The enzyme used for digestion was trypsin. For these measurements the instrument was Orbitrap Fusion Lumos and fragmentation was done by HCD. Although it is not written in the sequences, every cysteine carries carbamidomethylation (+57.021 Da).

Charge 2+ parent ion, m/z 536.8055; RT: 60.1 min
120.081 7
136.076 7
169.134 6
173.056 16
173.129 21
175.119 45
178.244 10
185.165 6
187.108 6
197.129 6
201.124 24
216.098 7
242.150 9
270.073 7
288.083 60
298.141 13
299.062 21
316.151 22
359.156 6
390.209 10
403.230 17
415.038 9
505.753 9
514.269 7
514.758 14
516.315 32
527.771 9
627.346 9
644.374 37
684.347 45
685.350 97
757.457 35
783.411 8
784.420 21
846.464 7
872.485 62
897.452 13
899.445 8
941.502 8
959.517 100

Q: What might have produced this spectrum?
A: {"ISDLQILDR": "99%"}

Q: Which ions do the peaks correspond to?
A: a2 = 173.129; y1 = 175.119; b2 = 201.124; internal LQ = 242.150; b3-H2O = 298.141; b3 = 316.151; y3 = 403.230; y4 = 516.315; y5-NH3 = 627.346; y5 = 644.374; y6 = 757.457; y7 = 872.485; y8-H2O = 941.502; y8 = 959.517
Probably mixed in: DGDVFFNTR/2 at m/z 535.75, with b2 = 173.056; b3 = 288.083; y3 = 390.209; y5 = 684.347; y6 = 783.411